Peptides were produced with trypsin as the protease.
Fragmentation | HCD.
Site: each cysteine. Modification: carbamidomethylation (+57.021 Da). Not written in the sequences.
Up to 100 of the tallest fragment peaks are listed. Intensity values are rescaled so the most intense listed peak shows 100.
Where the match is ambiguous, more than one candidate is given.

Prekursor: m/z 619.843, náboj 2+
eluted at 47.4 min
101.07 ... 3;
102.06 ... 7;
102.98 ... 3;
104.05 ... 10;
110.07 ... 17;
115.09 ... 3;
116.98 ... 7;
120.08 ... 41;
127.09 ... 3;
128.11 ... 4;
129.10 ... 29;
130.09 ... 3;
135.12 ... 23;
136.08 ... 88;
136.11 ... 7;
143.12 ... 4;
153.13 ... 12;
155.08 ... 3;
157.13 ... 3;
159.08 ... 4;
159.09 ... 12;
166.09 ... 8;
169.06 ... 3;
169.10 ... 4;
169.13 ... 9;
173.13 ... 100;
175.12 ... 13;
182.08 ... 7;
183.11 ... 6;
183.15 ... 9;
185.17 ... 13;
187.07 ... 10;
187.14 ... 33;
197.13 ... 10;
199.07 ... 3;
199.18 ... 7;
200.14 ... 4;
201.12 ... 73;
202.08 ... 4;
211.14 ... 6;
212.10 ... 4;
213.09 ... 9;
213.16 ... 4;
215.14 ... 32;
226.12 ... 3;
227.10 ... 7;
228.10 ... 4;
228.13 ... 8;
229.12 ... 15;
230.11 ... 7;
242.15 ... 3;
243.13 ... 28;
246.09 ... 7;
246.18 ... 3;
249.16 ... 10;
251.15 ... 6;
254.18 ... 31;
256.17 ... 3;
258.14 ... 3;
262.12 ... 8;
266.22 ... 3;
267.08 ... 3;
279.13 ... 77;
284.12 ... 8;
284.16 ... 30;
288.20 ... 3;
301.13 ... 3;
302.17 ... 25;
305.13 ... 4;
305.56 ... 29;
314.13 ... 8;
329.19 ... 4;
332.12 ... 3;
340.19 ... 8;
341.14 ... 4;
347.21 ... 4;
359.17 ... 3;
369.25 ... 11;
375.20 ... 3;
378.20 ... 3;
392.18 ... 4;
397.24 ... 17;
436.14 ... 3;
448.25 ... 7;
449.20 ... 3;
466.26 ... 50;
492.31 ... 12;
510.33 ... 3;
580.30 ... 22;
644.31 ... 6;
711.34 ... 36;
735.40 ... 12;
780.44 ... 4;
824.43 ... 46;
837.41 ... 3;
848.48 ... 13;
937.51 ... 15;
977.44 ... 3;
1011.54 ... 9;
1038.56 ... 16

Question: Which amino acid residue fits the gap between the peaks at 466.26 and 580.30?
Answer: Here the gap is 114.04, a match for asparagine (N) with its residue mass of 114.04.

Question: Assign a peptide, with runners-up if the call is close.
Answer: SLTLLMNPDTK(+6), almost certain

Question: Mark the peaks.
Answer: 173.13 = a2 | 201.12 = b2 | 466.26 = y4 | 824.43 = y7 | 711.34 = y6 | 254.18 = y2 | 284.16 = b3-H2O | 302.17 = b3 | 135.12 = y1-H2O | 580.30 = y5 | 397.24 = b4-H2O | 1038.56 = y9 | 937.51 = y8 | 153.13 = y1 | 104.05 = M immonium | 314.13 = internal-PDT | 448.25 = y4-H2O | 136.11 = y1-NH3 | 183.11 = b2-H2O | 510.33 = b5-H2O | 359.17 = internal-LMN